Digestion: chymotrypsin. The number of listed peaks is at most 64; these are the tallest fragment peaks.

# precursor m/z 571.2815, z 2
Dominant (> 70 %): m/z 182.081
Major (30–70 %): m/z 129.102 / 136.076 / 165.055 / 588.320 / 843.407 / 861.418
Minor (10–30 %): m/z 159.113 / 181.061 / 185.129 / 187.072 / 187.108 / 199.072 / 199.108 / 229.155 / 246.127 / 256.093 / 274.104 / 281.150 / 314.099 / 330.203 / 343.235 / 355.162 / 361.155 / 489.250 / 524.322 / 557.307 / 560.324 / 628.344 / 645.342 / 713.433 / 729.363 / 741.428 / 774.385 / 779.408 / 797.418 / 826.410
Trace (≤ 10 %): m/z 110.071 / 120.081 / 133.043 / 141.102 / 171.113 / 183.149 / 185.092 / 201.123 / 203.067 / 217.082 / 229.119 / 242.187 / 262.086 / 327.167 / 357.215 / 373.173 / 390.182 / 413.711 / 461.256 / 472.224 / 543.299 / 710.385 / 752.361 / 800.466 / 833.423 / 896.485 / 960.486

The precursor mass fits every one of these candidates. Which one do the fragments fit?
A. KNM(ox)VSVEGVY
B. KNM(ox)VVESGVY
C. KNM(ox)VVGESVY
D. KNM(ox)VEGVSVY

C: KNM(ox)VVGESVY. Series b and y, matched ions: 6 for A, 7 for B, 9 for C and 7 for D.

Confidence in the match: near certain
Ion assignments:
- 136.076: immonium Y
- 182.081: y(1)+
- 256.093: int GES-H2O
- 274.104: int GES
- 281.150: y(2)+
- 361.155: int NM(ox)V
- 373.173: int VGES
- 390.182: b(3)+
- 461.256: a(4)+
- 472.224: b(4)-NH3+
- 489.250: b(4)+
- 524.322: b(5)-CH4SO+
- 560.324: a(5)+
- 588.320: b(5)+
- 645.342: b(6)+
- 710.385: b(7)-CH4SO+
- 774.385: b(7)+
- 797.418: b(8)-CH4SO+
- 833.423: a(8)+
- 843.407: b(8)-H2O+
- 861.418: b(8)+
- 896.485: b(9)-CH4SO+
- 960.486: b(9)+